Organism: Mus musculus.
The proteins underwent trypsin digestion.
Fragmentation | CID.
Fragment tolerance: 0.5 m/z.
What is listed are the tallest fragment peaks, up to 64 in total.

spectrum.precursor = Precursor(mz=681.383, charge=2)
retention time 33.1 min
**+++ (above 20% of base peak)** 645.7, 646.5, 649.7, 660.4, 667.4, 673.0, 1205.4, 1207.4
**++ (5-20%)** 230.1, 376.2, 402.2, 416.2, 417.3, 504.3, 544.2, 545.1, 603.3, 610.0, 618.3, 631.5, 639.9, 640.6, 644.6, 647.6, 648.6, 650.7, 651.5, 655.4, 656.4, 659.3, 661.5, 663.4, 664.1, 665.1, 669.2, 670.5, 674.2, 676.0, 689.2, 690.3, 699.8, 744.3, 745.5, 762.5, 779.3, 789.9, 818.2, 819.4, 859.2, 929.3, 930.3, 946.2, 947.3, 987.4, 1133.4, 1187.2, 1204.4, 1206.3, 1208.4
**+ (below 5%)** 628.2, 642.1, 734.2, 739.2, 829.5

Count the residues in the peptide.
It has 7 residues.

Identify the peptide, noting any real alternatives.
[+229.1629]-WQEANQK[+229.1629]
Estimated confidence: 98%

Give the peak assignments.
376.2 [y1], 416.2 [b1], 504.3 [y2], 544.2 [b2], 618.3 [y3], 655.4 [b3-H2O], 744.3 [b4], 818.2 [y5], 929.3 [y6-NH3]

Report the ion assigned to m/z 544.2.
The peak at m/z 544.2 is the ion b2, which here means the first 2 residues (WQ), charge 1+.

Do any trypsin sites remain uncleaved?
Missed sites: 0.